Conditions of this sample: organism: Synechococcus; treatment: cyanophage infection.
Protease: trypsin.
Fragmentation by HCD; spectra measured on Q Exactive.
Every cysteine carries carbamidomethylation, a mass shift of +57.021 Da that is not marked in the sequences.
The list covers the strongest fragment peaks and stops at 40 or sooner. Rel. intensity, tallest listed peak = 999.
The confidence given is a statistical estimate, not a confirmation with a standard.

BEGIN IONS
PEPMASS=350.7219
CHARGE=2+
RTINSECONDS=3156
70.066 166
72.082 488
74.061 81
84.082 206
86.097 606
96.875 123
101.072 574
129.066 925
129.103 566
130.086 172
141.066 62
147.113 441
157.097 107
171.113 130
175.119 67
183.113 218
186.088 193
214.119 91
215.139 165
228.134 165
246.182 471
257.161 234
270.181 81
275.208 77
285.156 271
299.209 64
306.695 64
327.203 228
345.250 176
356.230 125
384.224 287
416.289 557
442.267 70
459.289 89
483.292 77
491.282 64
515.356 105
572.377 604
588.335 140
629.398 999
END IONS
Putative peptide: AGGVAVVK (99%)
Mods: none; Precursor neutral mass: 699.429 Da
Peak assignments: y1 147.11; y2 246.18; y3 345.25; y4 416.29; y5 515.36; y6 572.38; y7 629.40; b2 129.07; b3 186.09; b4 285.16; y1-18 129.10; y1-17 130.09; a2 101.07; a4 257.16; internal GV 157.10; internal VA 171.11; internal GGV 214.12; internal GVA 228.13; internal VAV 270.18; internal GVAV 327.20; imm V 72.08; imm K-17 84.08